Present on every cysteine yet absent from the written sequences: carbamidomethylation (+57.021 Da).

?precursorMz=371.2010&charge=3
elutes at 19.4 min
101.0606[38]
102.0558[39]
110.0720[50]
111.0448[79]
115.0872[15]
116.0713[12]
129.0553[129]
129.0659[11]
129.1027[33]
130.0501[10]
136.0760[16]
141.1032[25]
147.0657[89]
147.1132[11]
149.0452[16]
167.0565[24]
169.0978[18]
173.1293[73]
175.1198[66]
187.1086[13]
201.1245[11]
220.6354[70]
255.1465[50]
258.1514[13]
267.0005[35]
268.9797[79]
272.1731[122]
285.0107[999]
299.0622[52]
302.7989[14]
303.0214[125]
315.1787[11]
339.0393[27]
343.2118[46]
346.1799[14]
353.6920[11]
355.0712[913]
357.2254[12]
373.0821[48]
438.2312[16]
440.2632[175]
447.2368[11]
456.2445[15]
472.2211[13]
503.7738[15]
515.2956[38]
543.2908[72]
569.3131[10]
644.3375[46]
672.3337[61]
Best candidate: SLRGEEPAPR
Est. probability: 0.99
Elemental formula: C46H78N16O16; Calculated mass: 1110.5782 Da; Precursor mass error: +2.7 ppm; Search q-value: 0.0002; Protein match: Leucine rich adaptor protein 1-like (Lurap1l, Q5BJW5); Protein's organism: Rattus norvegicus
Fragment annotation:
440.2632: y(4)
272.1731: y(2)
173.1293: a(2)
543.2908: b(5)
220.6354: y(4)^2
175.1198: y(1)
672.3337: b(6)
255.1465: y(2)-NH3
343.2118: y(3)
644.3375: a(6)
102.0558: imm. E
515.2956: a(5)
456.2445: y(8)^2
503.7738: y(9)-H2O^2
472.2211: RGEE internal
357.2254: b(3)
201.1245: b(2)
447.2368: y(8)-H2O^2

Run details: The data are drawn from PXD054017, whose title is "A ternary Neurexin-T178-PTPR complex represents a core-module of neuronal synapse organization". The study's record names Mus musculus and Rattus norvegicus. The sample was digested using trypsin. The experiment used HCD for fragmentation.